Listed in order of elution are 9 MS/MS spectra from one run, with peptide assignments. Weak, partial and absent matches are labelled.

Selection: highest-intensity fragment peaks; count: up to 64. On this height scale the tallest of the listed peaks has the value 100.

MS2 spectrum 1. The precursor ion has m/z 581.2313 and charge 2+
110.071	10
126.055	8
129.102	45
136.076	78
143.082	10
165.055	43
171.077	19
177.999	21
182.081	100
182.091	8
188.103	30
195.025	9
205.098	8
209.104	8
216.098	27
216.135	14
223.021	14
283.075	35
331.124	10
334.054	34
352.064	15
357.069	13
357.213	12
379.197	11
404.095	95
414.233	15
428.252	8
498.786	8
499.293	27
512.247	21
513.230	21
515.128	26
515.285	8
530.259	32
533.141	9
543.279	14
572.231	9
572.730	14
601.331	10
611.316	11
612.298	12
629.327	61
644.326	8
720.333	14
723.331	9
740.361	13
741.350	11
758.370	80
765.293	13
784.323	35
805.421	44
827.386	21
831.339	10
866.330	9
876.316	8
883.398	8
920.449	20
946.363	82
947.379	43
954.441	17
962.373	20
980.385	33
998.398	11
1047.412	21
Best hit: no reliable match

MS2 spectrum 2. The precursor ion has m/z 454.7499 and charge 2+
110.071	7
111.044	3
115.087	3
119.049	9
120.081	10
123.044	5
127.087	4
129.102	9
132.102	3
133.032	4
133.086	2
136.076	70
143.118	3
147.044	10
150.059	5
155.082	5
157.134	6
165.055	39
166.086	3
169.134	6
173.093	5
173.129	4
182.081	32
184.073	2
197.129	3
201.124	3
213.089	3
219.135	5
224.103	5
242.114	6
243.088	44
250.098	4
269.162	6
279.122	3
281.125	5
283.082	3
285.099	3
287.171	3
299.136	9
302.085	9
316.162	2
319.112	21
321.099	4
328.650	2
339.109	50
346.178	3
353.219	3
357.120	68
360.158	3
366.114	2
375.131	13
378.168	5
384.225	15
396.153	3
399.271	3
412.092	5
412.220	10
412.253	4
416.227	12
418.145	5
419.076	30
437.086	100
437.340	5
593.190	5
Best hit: not identified

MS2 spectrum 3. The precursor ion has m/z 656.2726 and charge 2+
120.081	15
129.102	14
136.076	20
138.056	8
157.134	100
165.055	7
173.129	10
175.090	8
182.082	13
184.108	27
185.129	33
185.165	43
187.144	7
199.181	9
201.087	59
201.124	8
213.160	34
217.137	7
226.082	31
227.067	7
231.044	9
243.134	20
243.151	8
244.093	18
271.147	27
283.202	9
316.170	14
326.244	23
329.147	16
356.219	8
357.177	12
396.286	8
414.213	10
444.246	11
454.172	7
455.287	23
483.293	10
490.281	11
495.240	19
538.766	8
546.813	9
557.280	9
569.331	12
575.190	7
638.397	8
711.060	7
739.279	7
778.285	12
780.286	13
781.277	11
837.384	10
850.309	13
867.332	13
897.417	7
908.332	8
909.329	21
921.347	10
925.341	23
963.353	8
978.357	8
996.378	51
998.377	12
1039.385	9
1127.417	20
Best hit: no reliable match

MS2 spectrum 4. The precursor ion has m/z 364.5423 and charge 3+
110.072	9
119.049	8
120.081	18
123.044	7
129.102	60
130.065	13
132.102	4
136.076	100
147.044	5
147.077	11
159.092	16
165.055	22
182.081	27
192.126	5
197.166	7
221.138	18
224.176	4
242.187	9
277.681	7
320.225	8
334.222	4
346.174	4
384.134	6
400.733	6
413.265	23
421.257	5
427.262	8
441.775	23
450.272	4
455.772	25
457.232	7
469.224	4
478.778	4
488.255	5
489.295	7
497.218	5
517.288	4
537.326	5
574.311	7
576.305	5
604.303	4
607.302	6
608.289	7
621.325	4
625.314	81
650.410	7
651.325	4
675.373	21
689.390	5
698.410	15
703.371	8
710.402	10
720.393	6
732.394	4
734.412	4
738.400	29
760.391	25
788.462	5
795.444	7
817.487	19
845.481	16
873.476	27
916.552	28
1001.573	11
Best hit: RQRIIWGY
Confidence: 0.95
Interpreted peaks:
182.081  y1 +Y
221.138  b3++ +RQR
277.681  b4++ +I
334.222  b5++ +I
427.262  b6++ +W
455.772  b7++ +G
537.326  b4-NH3
650.410  b5-NH3
136.076  Y immonium
159.092  W immonium

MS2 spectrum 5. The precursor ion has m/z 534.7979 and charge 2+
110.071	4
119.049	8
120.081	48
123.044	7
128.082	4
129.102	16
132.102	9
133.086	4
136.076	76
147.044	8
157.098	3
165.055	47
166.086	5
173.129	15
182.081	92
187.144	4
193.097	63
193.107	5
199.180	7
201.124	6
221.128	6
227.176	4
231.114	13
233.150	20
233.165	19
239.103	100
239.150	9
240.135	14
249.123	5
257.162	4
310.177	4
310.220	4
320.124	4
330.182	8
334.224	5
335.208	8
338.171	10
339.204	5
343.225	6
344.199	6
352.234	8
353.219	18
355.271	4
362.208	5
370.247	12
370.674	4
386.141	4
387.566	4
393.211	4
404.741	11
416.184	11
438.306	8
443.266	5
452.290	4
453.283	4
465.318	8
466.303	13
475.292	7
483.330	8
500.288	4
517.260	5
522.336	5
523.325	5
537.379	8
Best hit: no peptide assigned

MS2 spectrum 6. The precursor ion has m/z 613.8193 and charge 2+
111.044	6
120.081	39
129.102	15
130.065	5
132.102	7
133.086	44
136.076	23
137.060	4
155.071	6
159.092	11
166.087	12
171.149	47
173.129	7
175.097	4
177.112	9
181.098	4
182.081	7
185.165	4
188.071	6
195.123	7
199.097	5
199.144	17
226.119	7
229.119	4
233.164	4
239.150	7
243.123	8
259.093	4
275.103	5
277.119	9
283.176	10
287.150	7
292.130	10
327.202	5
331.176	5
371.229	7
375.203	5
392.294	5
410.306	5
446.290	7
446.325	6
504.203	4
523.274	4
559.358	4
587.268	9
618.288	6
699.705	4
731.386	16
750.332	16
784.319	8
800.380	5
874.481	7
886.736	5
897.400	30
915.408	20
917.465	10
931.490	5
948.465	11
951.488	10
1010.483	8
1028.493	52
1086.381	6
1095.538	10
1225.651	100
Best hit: VVLDDKDYFL
Confidence: 0.95
Interpreted peaks:
132.102  y1 +L
800.380  y6
915.408  y7 +D
1028.493  y8 +L
199.144  b2 +VV
948.465  b8
1095.538  b9 +F
897.400  y7-H2O
1010.483  y8-H2O
171.149  a2
120.081  F immonium
136.076  Y immonium

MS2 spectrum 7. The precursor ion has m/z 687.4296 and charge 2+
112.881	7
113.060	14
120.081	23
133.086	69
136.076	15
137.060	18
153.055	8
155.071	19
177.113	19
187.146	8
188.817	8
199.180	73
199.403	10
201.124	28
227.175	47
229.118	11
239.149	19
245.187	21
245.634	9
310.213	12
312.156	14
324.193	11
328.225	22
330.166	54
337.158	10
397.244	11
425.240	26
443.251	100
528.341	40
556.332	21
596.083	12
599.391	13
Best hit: no confident match

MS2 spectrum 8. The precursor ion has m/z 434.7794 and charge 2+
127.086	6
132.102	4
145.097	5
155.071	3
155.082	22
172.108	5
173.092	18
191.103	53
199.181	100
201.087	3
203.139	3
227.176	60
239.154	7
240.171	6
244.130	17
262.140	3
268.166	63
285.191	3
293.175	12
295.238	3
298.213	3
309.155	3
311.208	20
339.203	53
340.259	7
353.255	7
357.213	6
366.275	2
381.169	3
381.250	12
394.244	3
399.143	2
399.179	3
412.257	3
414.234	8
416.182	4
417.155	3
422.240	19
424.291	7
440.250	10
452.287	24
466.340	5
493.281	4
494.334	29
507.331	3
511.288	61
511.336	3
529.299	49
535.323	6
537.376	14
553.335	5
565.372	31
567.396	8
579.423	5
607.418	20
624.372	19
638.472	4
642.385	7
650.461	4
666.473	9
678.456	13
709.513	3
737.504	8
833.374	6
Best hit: LLIPGLATA
Confidence: 0.85
Other candidates: anything else, 0.15
Interpreted peaks:
191.103  y2 +TA
262.140  y3 +A
529.299  y6 +PGL
642.385  y7 +I
227.176  b2 +LL
340.259  b3 +I
494.334  b5 +PG
607.418  b6 +L
678.456  b7 +A
173.092  y2-H2O
244.130  y3-H2O
357.213  y4-H2O
414.234  y5-H2O
511.288  y6-H2O
624.372  y7-H2O
199.181  a2
466.340  a5
579.423  a6
650.461  a7
127.086  internal PG-CO
155.082  internal PG
268.166  internal IPG
339.203  internal PGLA
381.250  internal LIPG
440.250  internal PGLAT

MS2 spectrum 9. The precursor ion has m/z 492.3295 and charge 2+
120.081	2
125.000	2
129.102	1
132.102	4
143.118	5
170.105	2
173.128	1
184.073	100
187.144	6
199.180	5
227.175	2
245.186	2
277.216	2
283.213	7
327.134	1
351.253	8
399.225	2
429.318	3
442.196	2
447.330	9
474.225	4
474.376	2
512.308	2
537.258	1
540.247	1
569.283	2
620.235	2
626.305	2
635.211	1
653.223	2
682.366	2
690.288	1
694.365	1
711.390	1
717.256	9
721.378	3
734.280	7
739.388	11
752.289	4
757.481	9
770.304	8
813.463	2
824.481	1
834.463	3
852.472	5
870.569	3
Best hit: ILGDILLKV
Confidence: 0.65
Other candidates: anything else, 0.35
Interpreted peaks:
757.481  y7
870.569  y8 +L
227.175  b2 +IL
399.225  b4 +GD
512.308  b5 +I
199.180  a2

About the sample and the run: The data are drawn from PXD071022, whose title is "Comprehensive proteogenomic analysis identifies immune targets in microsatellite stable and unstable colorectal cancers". The sample analysed here came from Homo sapiens. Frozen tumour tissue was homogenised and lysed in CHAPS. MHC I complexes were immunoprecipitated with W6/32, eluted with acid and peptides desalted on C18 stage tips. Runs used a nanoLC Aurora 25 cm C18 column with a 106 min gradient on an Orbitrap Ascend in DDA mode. Experimental condition: material: primary tumor tissue (colon); clinical group: colorectal adenocarcinoma; extract: HLA class I peptides (W6/32 immunoprecipitation). The experiment did not involve protease digestion of the sample. Tandem mass spectra were obtained on Orbitrap Ascend.